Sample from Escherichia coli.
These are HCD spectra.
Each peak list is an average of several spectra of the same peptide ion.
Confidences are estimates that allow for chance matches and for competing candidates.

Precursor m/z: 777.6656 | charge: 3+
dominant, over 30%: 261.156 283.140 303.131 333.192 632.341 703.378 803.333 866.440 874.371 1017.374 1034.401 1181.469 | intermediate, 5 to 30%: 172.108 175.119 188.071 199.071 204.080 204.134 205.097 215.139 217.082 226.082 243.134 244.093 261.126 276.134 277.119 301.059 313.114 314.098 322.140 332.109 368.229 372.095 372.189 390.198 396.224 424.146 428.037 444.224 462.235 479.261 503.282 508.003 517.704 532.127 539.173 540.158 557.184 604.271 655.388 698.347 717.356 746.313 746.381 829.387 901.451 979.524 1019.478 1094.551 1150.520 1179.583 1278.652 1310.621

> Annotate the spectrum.
204.13 y2 +GK, 261.16 y3 +G, 390.20 y4 +E, 503.28 y5 +L, 746.31 y6 +Y[Phospho], 803.33 y7 +G, 874.37 y8 +A, 1034.40 y9 +C[Carbamidomethyl], 517.70 y9++, 1181.47 y10 +F, 322.14 b3 +SAY, 604.27 b6 +PGQ, 717.36 b7 +I, 1019.48 b10 +TSN, 1150.52 b11 +M, 372.19 y4-H2O, 1017.37 y9-NH3, 226.08 EGG-H2O internal, 244.09 EGG internal, 283.14 PGQ internal, 303.13 TSN internal, 372.10 AGY[Phospho] internal, 396.22 PGQI internal, 532.13 C[Carbamidomethyl]AGY[Phospho] internal

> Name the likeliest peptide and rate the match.
SAYPGQITSNMFC[Carbamidomethyl]AGY[Phospho]LEGGK
Assignment confidence: 99%
Close rivals: nothing close

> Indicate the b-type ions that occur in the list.
b3, b6, b7, b10 and b11.

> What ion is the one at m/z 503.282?
Peak m/z 503.282 -> y5: the last 5 residues (LEGGK), charge 1+.

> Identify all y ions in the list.
y2, y3, y4, y5, y6, y7, y8, y9 and y10.